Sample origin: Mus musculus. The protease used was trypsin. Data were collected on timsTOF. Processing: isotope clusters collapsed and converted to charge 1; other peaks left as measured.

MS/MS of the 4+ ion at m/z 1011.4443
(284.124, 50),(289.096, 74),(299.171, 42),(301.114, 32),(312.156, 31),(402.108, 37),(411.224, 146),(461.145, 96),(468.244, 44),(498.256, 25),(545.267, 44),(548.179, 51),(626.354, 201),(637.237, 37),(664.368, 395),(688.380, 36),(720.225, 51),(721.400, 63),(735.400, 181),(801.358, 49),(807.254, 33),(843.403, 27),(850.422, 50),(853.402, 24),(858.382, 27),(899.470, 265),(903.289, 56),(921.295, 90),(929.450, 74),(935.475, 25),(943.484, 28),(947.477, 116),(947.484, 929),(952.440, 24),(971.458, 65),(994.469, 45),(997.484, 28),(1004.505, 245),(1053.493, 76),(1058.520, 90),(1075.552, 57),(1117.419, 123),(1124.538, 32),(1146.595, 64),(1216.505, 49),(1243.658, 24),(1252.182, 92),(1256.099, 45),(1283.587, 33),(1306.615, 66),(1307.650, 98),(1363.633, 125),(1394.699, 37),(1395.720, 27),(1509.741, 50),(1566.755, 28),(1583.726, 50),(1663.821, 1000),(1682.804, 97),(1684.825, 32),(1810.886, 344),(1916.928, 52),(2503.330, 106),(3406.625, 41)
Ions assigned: 284.124 [internal PDA]; 289.096 [internal GC[+57.0215]A]; 299.171 [internal LQG]; 301.114 [internal QGD]; 402.108 [b3-H2O]; 411.224 [y3]; 461.145 [internal C[+57.0215]QGD]; 548.179 [b4]; 664.368 [y6]; 720.225 [b6]; 735.400 [y7]; 807.254 [b7]; 850.422 [y8]; 903.289 [b9-H2O]; 921.295 [b9]; 947.484 [y9]; 1058.520 [y10-NH3]; 1075.552 [y10]; 1117.419 [b11]; 1146.595 [y11]; 1216.505 [b12]; 1306.615 [y12]; 1363.633 [y13]; 1583.726 [y15]
Likeliest peptide: [+57.0215]-DSC[+57.0215]QGDSGGPVVC[+57.0215]NGELQGIVSWGYGC[+57.0215]AQPDAPGVYTK
Chance of being right: 35%
Precursor neutral mass: 4041.748 Da